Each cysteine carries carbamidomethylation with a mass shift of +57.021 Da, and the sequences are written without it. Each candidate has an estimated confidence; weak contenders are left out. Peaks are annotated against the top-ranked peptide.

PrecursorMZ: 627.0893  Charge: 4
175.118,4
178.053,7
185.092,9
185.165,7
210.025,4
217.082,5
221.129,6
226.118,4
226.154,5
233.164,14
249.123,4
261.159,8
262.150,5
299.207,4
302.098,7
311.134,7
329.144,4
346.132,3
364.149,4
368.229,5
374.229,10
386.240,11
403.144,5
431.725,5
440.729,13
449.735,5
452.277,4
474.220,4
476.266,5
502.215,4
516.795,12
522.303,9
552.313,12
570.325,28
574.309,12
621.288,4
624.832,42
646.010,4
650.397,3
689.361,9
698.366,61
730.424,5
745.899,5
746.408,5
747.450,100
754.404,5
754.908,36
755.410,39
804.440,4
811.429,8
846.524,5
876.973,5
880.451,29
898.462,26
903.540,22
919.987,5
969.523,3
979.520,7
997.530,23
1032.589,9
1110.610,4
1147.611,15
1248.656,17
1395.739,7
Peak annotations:
m/z 175.118: y1+
m/z 262.150: y2+
m/z 522.303: y4+
m/z 650.397: y5+
m/z 747.450: y6+
m/z 374.229: y6++
m/z 846.524: y7+
m/z 903.540: y8+
m/z 452.277: y8++
m/z 1032.589: y9+
m/z 516.795: y9++
m/z 1147.611: y10+
m/z 574.309: y10++
m/z 1248.656: y11+
m/z 624.832: y11++
m/z 698.366: y12++
m/z 754.908: y13++
m/z 804.440: y14++
m/z 919.987: y17++
m/z 646.010: y18+++
m/z 299.207: b3+
m/z 386.240: b4+
m/z 570.325: b6+
m/z 754.404: b8+
m/z 811.429: b9+
m/z 898.462: b10+
m/z 449.735: b10++
m/z 997.530: b11+
m/z 1110.610: b12+
m/z 730.424: y6-NH3+
m/z 689.361: y12-H2O++
m/z 745.899: y13-H2O++
m/z 368.229: b4-H2O+
m/z 552.313: b6-H2O+
m/z 880.451: b10-H2O+
m/z 440.729: b10-H2O++
m/z 979.520: b11-H2O+
m/z 185.092: int. SP
m/z 217.082: int. TD
m/z 221.129: int. FT-CO
m/z 226.154: int. PK
m/z 233.164: int. LF-CO
m/z 249.123: int. FT
m/z 261.159: int. LF
m/z 302.098: int. DEG
m/z 329.144: int. SPSG
m/z 364.149: int. FTD
m/z 403.144: int. TDEG
m/z 746.408: y13-H2O++ M+1
m/z 755.410: y13++ M+1
Likeliest peptide: KVASPSPSGSVLFTDEGVPKFLSR
ID confidence: 99%
Formula: C113H181N29O35; Calculated mass: 2504.3275 Da; Error: +0.2 ppm; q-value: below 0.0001; From protein: Isoform 2 of NADH dehydrogenase [ubiquinone] flavoprotein 3, mitochondrial (NDUFV3, P56181-2); Residues: 95-118; Protein's organism: Homo sapiens; Precursor neutral mass: 2504.328 Da

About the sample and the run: The study covers Homo sapiens and Mus musculus. Protease used: trypsin. Acquisition instrument: Q Exactive.